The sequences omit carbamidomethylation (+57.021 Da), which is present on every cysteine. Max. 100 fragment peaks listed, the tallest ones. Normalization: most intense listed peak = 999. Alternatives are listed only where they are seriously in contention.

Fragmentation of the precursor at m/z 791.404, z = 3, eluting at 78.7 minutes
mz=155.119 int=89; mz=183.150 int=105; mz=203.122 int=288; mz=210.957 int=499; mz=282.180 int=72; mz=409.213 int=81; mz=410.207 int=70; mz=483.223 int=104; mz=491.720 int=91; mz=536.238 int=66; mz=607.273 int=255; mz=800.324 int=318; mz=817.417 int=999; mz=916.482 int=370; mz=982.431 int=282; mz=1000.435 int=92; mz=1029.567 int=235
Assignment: VMPGDNVAMDVTLIVPIAMEEK (0.60)
Neutral mass: 2371.190 Da
Peak identities:
m/z 817.417: y7
m/z 916.482: y8
m/z 203.122: a2
m/z 607.273: y5
m/z 1029.567: y9
m/z 483.223: int PGDNV
m/z 409.213: y7²⁺
m/z 282.180: int PIA
m/z 536.238: y4

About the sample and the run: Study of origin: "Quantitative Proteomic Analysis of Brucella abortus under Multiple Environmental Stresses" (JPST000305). Sample from Brucella abortus. Experimental condition: strain: 104-M; material: cells. Digest: trypsin. Measurements were performed with Q Exactive as the instrument.